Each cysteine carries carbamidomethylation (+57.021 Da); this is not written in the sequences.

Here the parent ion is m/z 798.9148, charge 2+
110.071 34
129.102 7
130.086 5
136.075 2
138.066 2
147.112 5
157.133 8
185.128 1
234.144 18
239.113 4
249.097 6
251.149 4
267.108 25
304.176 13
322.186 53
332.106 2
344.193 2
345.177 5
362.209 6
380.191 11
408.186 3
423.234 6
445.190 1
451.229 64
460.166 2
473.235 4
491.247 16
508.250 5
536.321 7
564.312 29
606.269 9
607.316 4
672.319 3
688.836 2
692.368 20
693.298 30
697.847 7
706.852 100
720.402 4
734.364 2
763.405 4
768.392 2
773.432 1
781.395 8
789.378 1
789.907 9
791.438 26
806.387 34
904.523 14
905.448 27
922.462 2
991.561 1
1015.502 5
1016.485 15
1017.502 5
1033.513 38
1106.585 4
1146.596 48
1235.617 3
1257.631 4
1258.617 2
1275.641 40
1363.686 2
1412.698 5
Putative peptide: AIHEIQVISDEQSK
Confidence in the match: 0.99
Modified residues: none; Chemical formula: C68H113N19O25; Mass error: -0.3 ppm; Share of listed intensity explained: 94%; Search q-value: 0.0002; Measured neutral mass: 1595.815 Da; Order not shown by the fragments: A1-I2
Assigned peaks: 147.112 = y1, 234.144 = y2, 491.247 = y4, 606.269 = y5, 693.298 = y6, 806.387 = y7, 905.448 = y8, 1033.513 = y9, 1146.596 = y10, 1275.641 = y11, 1412.698 = y12, 706.852 = y12^2, 185.128 = b2, 322.186 = b3, 451.229 = b4, 564.312 = b5, 692.368 = b6, 791.438 = b7, 904.523 = b8, 991.561 = b9, 1106.585 = b10, 1235.617 = b11, 1363.686 = b12, 129.102 = y1-H2O, 130.086 = y1-NH3, 344.193 = y3-H2O, 345.177 = y3-NH3, 473.235 = y4-H2O, 1015.502 = y9-H2O, 1016.485 = y9-NH3, 508.250 = y9-H2O^2, 1257.631 = y11-H2O, 1258.617 = y11-NH3, 697.847 = y12-H2O^2, 304.176 = b3-H2O, 773.432 = b7-H2O, 157.133 = a2, 423.234 = a4, 536.321 = a5, 789.907 = prec-H2O^2, 239.113 = internal HE-CO, 249.097 = internal HE-H2O, 251.149 = internal IH, 267.108 = internal HE, 332.106 = internal SDE, 380.191 = internal IHE, 445.190 = internal ISDE, 460.166 = internal SDEQ, 110.071 = Imm-H

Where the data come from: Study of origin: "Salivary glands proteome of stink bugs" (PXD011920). Conditions of this sample: material: salivary glands (mature females); extract: soluble protein, trypsin digest. The digest was prepared with trypsin. The mass spectrometer was Q Exactive Plus.